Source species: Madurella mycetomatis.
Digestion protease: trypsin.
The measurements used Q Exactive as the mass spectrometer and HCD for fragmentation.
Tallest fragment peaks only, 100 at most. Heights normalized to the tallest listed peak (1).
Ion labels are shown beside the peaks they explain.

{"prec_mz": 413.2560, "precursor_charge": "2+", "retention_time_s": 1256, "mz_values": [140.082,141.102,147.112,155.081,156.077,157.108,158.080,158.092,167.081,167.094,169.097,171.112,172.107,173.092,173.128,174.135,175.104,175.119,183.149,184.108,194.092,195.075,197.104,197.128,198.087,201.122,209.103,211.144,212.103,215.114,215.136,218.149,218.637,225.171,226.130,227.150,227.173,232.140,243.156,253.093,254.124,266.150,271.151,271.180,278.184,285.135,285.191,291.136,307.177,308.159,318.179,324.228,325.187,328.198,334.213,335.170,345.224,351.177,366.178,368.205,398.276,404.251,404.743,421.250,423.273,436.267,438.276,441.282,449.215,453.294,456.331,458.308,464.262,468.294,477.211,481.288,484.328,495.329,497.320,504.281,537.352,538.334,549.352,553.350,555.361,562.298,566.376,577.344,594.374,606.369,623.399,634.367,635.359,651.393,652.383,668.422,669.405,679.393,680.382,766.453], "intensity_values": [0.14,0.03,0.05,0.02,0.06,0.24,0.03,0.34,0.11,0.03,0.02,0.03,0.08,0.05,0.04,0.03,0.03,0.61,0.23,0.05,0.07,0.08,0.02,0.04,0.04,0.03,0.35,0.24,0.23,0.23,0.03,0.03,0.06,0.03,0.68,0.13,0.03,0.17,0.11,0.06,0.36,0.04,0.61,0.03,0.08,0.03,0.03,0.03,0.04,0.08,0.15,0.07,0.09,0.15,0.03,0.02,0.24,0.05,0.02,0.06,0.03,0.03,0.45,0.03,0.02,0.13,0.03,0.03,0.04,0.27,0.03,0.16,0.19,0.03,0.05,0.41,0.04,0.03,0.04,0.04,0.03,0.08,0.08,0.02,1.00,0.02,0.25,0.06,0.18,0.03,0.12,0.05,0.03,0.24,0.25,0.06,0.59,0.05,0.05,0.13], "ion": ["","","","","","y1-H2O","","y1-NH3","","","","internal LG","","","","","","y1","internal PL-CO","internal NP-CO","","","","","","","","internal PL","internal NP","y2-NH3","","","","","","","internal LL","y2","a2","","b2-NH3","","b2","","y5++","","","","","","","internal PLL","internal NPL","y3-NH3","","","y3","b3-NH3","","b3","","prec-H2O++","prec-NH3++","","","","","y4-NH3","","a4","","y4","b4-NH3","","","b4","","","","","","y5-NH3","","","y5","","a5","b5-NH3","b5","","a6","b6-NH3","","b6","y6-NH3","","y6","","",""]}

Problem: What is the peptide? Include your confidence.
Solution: RNPLLGR [confident, 99%]

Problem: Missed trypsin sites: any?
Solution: Missed cleavage count: 1; located after R1.